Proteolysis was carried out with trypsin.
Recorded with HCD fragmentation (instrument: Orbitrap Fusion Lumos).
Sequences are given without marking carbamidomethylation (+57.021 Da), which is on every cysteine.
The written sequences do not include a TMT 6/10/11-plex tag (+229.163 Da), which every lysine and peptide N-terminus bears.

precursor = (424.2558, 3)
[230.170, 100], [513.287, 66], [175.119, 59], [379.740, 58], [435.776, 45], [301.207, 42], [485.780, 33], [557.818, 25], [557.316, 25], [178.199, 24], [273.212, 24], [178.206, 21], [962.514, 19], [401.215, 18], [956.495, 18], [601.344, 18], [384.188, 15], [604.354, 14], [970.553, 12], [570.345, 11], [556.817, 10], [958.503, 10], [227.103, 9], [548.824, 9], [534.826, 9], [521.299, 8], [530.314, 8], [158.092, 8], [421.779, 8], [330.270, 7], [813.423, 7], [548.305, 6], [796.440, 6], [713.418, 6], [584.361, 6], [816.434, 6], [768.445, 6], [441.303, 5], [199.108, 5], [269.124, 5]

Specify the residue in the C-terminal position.
Arginine [R].

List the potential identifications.
1) APDKPER (probable)

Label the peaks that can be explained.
{"175.119": "y(1)", "401.215": "y(3)", "379.740": "y(4)++", "970.553": "y(6)", "485.780": "y(6)++", "301.207": "b(1)", "513.287": "b(3)", "435.776": "b(4)++", "548.824": "b(6)++", "158.092": "y(1)-NH3", "384.188": "y(3)-NH3", "273.212": "a(1)", "199.108": "internal-PE-CO", "227.103": "internal-PE", "570.345": "internal-PDK", "584.361": "internal-KPE", "796.440": "internal-PDKPE", "230.170": "intact tag"}

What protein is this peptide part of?
Dedicator of cytokinesis protein 4 (Dock4, P59764), residues 249 to 255.

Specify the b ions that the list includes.
b1, b3, b4 and b6.

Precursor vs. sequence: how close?
Theory gives m/z 424.2555; the error is then +0.7 ppm.

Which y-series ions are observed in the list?
y1, y3, y4 and y6.